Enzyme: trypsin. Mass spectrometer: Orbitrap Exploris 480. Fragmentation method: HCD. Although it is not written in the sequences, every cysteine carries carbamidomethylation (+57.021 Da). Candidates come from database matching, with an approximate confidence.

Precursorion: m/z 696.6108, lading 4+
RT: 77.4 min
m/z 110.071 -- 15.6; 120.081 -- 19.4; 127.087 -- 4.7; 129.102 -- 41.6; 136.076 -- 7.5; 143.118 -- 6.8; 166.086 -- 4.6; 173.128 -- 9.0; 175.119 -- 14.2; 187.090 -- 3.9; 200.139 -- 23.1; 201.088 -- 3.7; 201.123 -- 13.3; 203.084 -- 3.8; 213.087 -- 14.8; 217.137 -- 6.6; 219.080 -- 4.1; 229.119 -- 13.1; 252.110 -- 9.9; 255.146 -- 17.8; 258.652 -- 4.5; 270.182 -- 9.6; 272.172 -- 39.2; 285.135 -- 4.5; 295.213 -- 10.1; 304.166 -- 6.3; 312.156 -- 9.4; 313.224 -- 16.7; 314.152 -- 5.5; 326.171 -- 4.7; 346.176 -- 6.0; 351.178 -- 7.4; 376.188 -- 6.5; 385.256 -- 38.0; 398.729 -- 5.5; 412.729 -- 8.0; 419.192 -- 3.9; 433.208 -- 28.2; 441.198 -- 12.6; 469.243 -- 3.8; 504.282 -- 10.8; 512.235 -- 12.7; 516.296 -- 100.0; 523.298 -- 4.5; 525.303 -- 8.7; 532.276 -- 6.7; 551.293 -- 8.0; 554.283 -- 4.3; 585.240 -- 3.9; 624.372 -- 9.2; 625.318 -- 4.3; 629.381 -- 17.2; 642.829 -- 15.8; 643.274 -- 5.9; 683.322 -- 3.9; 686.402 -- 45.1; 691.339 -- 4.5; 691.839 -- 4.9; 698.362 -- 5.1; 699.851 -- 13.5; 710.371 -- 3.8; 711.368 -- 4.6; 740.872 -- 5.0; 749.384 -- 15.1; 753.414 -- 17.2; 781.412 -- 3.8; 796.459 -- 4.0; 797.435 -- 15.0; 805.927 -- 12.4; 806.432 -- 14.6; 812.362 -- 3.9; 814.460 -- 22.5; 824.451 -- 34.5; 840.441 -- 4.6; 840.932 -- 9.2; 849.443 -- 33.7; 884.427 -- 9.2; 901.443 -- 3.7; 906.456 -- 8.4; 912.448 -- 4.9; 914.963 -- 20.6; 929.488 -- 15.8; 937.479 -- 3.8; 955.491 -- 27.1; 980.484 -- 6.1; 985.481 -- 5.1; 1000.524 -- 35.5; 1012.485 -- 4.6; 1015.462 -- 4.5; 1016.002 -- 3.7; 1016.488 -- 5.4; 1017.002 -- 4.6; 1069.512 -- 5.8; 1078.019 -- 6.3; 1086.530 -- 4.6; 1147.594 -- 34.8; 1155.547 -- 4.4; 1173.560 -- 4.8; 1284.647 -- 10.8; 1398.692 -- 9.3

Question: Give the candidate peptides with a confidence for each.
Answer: AKLPDVEAMMSLVNHFADQGLMLPR
Certainty: probable, 90%
Other candidates: none close

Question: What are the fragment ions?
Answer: 175.12 y1, 272.17 y2, 385.26 y3, 516.30 y4, 258.65 y4 2+, 629.38 y5, 686.40 y6, 814.46 y7, 929.49 y8, 1000.52 y9, 1147.59 y10, 1284.65 y11, 642.83 y11 2+, 1398.69 y12, 699.85 y12 2+, 749.38 y13 2+, 805.93 y14 2+, 849.44 y15 2+, 914.96 y16 2+, 980.48 y17 2+, 1016.00 y18 2+, 200.14 b2, 313.22 b3, 525.30 b5, 624.37 b6, 753.41 b7, 824.45 b8, 412.73 b8 2+, 955.49 b9, 1086.53 b10, 1173.56 b11, 985.48 b18 2+, 1078.02 b20 2+, 255.15 y2-NH3, 797.44 y7-NH3, 691.34 y12-NH3 2+, 740.87 y13-NH3 2+, 840.44 y15-H2O 2+, 840.93 y15-NH3 2+, 906.46 y16-NH3 2+, 295.21 b3-H2O, 937.48 b9-H2O, 469.24 b9-H2O 2+, 1069.51 b10-NH3, 1155.55 b11-H2O, 796.46 a8, 173.13 internal SL-CO, 201.09 internal EA, 201.12 internal SL, 203.08 internal AM, 213.09 internal PD, 219.08 internal MS, 229.12 internal VE, 252.11 internal NH, 285.14 internal HF, 312.16 internal PDV, 326.17 internal LPD, 351.18 internal VNH, 441.20 internal PDVE, 512.24 internal PDVEA, 643.27 internal PDVEAM, 110.07 immonium H, 120.08 immonium F, 691.84 y12-NH3 2+ isotope, 806.43 y14 2+ isotope

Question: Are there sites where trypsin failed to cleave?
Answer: 1, on the C-terminal side of K2.